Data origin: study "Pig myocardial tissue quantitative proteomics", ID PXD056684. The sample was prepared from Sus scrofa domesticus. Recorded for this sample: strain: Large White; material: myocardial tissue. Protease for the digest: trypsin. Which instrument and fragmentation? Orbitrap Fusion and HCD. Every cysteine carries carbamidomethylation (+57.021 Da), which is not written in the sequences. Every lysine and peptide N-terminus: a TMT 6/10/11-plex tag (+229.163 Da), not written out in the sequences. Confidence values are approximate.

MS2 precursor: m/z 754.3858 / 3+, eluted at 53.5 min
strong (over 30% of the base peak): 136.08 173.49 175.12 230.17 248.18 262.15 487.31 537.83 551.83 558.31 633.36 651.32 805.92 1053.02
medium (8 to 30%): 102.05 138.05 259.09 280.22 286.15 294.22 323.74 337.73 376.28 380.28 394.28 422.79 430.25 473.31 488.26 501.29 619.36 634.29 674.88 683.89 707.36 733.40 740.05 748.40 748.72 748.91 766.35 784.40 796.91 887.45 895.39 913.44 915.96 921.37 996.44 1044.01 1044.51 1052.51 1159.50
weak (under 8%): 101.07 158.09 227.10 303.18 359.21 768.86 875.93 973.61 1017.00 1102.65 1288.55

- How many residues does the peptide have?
  Number of residues: 15.

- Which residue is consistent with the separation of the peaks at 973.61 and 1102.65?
  gap=129.04; residue=glutamate (E); residue mass=129.04

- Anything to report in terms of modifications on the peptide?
  No reportable modification.

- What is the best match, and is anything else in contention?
  1) KSLGEEYTEDYGQQR - 0.99

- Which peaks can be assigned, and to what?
  175.12 -> y1; 303.18 -> y2; 488.26 -> y4; 651.32 -> y5; 766.35 -> y6; 895.39 -> y7; 996.44 -> y8; 1159.50 -> y9; 1288.55 -> y10; 294.22 -> b1 2+; 337.73 -> b2 2+; 394.28 -> b3 2+; 422.79 -> b4 2+; 973.61 -> b5; 487.31 -> b5 2+; 1102.65 -> b6; 551.83 -> b6 2+; 633.36 -> b7 2+; 683.89 -> b8 2+; 805.92 -> b10 2+; 887.45 -> b11 2+; 915.96 -> b12 2+; 1044.01 -> b14 2+; 158.09 -> y1-NH3; 286.15 -> y2-NH3; 634.29 -> y5-NH3; 674.88 -> b8-H2O 2+; 796.91 -> b10-H2O 2+; 748.72 -> p-NH3 3+; 259.09 -> int EE; 101.07 -> imm. Q; 102.05 -> imm. E; 136.08 -> imm. Y; 230.17 -> whole tag; 1044.51 -> b14 2+ 13C

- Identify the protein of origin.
  Nebulin-related-anchoring protein (NRAP, A0A8D1FTZ5), residues 150 to 164; the same sequence is also encoded elsewhere (other genes: 19).

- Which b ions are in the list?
  b1, b2, b3, b4, b5, b6, b7, b8, b10, b11, b12 and b14.

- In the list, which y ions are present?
  y1, y2, y4, y5, y6, y7, y8, y9 and y10.